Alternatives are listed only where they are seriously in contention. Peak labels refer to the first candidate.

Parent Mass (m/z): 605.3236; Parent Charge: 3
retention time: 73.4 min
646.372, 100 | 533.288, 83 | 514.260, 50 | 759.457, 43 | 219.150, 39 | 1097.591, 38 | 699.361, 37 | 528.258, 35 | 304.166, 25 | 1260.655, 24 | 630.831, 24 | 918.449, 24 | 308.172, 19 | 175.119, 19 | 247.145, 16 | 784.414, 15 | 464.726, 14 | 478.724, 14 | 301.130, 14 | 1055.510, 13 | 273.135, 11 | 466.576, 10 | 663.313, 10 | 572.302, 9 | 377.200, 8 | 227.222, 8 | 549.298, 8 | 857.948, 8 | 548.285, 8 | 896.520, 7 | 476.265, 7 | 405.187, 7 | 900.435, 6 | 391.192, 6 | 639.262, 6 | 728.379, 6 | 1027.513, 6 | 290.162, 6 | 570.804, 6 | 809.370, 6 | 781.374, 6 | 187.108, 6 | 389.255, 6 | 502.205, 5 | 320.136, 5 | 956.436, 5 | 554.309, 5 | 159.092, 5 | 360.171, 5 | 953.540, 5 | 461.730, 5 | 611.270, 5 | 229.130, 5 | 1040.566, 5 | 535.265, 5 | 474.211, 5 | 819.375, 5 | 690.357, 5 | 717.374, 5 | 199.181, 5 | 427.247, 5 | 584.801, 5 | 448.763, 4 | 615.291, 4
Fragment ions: 175.119 -> y(1), 219.150 -> a(2), 247.145 -> b(2), 273.135 -> int(HY-CO), 301.130 -> int(HY), 304.166 -> b(3), 308.172 -> int(GIH), 360.171 -> y(3)-NH3, 377.200 -> y(3), 448.763 -> y(8)^2, 476.265 -> y(4), 528.258 -> b(10)^2, 533.288 -> y(5), 549.298 -> y(11)^2, 554.309 -> b(5), 572.302 -> y(16)^3, 584.801 -> b(11)^2, 630.831 -> y(12)^2, 646.372 -> y(6), 690.357 -> y(13)-H2O^2, 699.361 -> y(13)^2, 717.374 -> b(6), 759.457 -> y(7), 784.414 -> y(15)^2, 857.948 -> y(16)^2, 896.520 -> y(8), 900.435 -> b(9)-H2O, 918.449 -> b(9), 953.540 -> y(9), 1027.513 -> a(10), 1040.566 -> y(10), 1055.510 -> b(10), 1097.591 -> y(11), 1260.655 -> y(12)
Proposed sequence: VFGIHYGSGHLLGVMAR, 0.99
Elemental formula: C83H128N24O20S
Precursor error: +1.8 ppm
Intensity explained: 74%
Cleavages seen: 15 of 16
Protein's organism: Danio rerio
Measured neutral mass: 1812.949 Da

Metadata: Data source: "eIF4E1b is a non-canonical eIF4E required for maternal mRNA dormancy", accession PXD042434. Sample from Danio rerio. Proteolytic enzyme: trypsin. Peptide fragmentation: HCD.